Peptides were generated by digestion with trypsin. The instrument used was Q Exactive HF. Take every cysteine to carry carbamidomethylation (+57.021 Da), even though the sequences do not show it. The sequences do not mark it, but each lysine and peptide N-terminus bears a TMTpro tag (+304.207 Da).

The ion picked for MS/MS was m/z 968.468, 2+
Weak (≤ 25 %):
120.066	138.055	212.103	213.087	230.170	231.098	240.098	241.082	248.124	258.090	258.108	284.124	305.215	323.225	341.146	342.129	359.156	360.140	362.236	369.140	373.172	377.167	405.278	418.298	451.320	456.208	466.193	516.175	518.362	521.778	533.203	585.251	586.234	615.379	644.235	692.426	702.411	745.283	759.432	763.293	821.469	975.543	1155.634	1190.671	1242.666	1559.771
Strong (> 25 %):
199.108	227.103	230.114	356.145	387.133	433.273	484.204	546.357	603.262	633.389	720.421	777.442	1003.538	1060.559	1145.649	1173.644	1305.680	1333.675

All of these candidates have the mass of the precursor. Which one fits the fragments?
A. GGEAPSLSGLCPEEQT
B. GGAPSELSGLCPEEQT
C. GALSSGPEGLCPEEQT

C
Looking at matched b and y ions, we get 11 for A, 11 for B and 16 for C.

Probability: 99%
Ions assigned: [(120.066, "y1"), (199.108, "internal PE-28"), (227.103, "internal PE"), (230.114, "y2-18"), (231.098, "y2-17"), (240.098, "internal EQ-18"), (248.124, "y2"), (258.090, "internal CP"), (258.108, "internal EQ"), (284.124, "internal GPE"), (305.215, "cleaved tag"), (341.146, "internal GPEG"), (356.145, "internal PEE"), (359.156, "y3-18"), (360.140, "y3-17"), (362.236, "b1"), (377.167, "y3"), (387.133, "internal CPE"), (405.278, "a2"), (433.273, "b2"), (484.204, "internal PEEQ"), (516.175, "internal CPEE"), (518.362, "a3"), (546.357, "b3"), (585.251, "y5-18"), (586.234, "y5-17"), (603.262, "y5"), (615.379, "b4-18"), (633.389, "b4"), (692.426, "a5"), (702.411, "b5-18"), (720.421, "b5"), (745.283, "y6-18"), (759.432, "b6-18"), (763.293, "y6"), (777.442, "b6"), (975.543, "a8"), (1003.538, "b8"), (1060.559, "b9"), (1145.649, "a10"), (1155.634, "b10-18"), (1173.644, "b10"), (1305.680, "a11"), (1333.675, "b11"), (1559.771, "b13")]